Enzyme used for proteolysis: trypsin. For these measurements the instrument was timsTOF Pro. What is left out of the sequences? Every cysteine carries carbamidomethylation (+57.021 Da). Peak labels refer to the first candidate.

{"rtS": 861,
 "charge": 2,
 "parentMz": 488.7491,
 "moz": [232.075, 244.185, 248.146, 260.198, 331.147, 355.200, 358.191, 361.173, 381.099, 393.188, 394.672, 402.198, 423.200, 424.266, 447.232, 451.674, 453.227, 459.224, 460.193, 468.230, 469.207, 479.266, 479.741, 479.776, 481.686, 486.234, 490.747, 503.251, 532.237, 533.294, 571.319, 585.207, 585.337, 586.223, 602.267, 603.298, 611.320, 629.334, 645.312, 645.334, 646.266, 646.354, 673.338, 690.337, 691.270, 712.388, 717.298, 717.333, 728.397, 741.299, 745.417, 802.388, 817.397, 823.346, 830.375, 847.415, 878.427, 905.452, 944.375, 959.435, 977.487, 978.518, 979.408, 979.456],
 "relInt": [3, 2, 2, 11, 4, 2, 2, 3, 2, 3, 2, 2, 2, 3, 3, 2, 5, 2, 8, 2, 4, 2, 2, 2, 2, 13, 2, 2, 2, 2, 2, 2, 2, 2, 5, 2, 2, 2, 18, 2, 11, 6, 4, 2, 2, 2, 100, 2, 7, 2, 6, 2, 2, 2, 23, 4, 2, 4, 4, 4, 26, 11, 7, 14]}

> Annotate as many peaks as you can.
717.30 b6, 830.38 b7, 486.23 internal VRDD, 260.20 y2, 728.40 y6-NH3, 745.42 y6, 646.35 y5, 602.27 b5, 453.23 y7++, 905.45 y7, 331.15 b3, 232.08 b2, 629.33 y5-NH3, 479.74 p-H2O++, 802.39 a7, 358.19 y3-NH3

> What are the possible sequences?
#1 ACVRDDIK [99%]

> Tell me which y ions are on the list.
y2, y5, y6 and y7.

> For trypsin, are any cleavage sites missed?
1 missed, following R4.

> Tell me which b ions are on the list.
b2, b3, b5, b6 and b7.